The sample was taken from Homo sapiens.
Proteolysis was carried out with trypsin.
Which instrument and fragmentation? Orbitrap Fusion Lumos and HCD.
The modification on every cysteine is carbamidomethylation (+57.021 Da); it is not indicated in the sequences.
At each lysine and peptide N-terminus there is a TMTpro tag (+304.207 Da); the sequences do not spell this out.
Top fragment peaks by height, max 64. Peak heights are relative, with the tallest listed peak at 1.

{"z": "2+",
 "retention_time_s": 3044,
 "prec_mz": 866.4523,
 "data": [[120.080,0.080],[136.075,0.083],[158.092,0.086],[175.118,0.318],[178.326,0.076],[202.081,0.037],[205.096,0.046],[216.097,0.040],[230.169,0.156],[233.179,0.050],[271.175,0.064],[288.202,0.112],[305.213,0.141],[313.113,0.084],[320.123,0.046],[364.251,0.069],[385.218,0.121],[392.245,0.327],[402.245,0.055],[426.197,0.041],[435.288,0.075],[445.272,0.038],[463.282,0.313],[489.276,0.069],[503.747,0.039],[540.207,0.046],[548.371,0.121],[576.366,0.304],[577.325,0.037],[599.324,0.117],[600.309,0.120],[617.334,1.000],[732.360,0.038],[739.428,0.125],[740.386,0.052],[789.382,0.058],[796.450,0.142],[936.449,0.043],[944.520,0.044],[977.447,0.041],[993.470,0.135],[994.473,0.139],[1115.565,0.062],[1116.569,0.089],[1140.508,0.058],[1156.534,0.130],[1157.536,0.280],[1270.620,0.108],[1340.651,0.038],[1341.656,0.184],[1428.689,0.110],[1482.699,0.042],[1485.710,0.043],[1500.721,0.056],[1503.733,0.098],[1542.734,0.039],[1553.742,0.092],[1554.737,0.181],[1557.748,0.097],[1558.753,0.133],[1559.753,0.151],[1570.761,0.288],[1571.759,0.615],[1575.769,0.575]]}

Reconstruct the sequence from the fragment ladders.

With m/z 866.4523 and charge 2+, the precursor has a neutral mass of 1730.890 Da.

For the y series, read from the C-terminus and start from water plus a proton (19.018):
y1 175.118: +156.100 = R
y2 288.202: +113.084 = L/I
y3 402.245: +114.043 = N
y4 489.276: +87.031 = S
y5 617.334: +128.058 = Q
y6 732.360: +115.026 = D
y7 789.382: +57.022 = G
y8 936.449: +147.067 = F
y9 993.470: +57.021 = G
y10 1156.534: +163.064 = Y
y12 1340.651: +184.117 = possibly A + L/I
Spacing between the final y ion and MH+: 391.25 = S with the terminal +304.21

The b ions, taken from the N-terminus, build up from a proton (1.007):
b1 392.245: +391.238 = S with the terminal +304.21
b2 463.282: +71.037 = A
b3 576.366: +113.084 = L/I
b4 739.428: +163.062 = Y
b5 796.450: +57.022 = G
b 1115.565: +319.115 = a stretch that the mass alone does not identify

The matched sequence, SAIYGFGDQSNLR, has a theoretical mass of 1730.891 Da. The steps do not tell L from I, so the letters chosen there are not shown by the ladders.

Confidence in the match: firm, 99%
Ions assigned: 175.118 y1+ +R, 288.202 y2+ +L, 402.245 y3+ +N, 489.276 y4+ +S, 617.334 y5+ +Q, 732.360 y6+ +D, 789.382 y7+ +G, 936.449 y8+ +F, 993.470 y9+ +G, 1156.534 y10+ +Y, 1340.651 y12+ +AI, 392.245 b1+ +S, 463.282 b2+ +A, 576.366 b3+ +I, 739.428 b4+ +Y, 796.450 b5+ +G, 1115.565 b8+ +FGD, 158.092 y1-NH3+, 271.175 y2-NH3+, 385.218 y3-NH3+, 599.324 y5-H2O+, 600.309 y5-NH3+, 445.272 b2-H2O+, 364.251 a1+, 435.288 a2+, 548.371 a3+, 202.081 internal SN, 205.096 internal GF, 216.097 internal QS, 320.123 internal FGD, 120.080 immonium F, 136.075 immonium Y, 305.213 tag ion, 994.473 y9+ isotope